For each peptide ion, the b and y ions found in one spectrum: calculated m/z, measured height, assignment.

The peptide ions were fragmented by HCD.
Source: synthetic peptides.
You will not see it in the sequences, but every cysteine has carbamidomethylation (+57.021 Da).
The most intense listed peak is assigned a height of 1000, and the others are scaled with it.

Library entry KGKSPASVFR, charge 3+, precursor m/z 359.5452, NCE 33
175.119: 390 (y1), 186.124: 150 (b2), 201.129: 10 (b4 2+), 249.655: 30 (b5 2+), 314.219: 40 (b3), 322.187: 430 (y2), 338.692: 50 (y6 2+), 401.251: 40 (b4),
421.256: 270 (y3), 508.288: 1000 (y4), 579.325: 340 (y5), 656.373: 10 (b7), 676.378: 200 (y6), 763.410: 120 (y7)

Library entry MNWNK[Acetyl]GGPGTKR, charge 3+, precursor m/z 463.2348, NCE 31
175.119: 300 (y1), 246.091: 340 (b2), 279.672: 360 (y5 2+), 303.214: 90 (y2), 308.182: 130 (y6 2+), 336.693: 180 (y7 2+), 404.262: 50 (y3), 421.746: 400 (y8 2+),
461.283: 190 (y4), 478.767: 510 (y9 2+), 558.336: 430 (y5), 571.807: 460 (y10 2+), 615.357: 310 (y6), 628.828: 510 (y11 2+), 672.379: 1000 (y7), 842.484: 350 (y8),
956.527: 340 (y9)

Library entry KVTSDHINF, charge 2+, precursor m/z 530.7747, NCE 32
166.086: 164 (y1), 228.171: 164 (b2), 280.129: 492 (y2), 329.218: 33 (b3), 334.672: 377 (b6 2+), 391.214: 180 (b7 2+), 393.213: 49 (y3), 448.235: 607 (b8 2+),
531.277: 607 (b5), 645.299: 49 (y5), 668.336: 1000 (b6), 732.331: 131 (y6), 781.420: 476 (b7), 833.379: 836 (y7), 895.463: 49 (b8), 932.447: 410 (y8)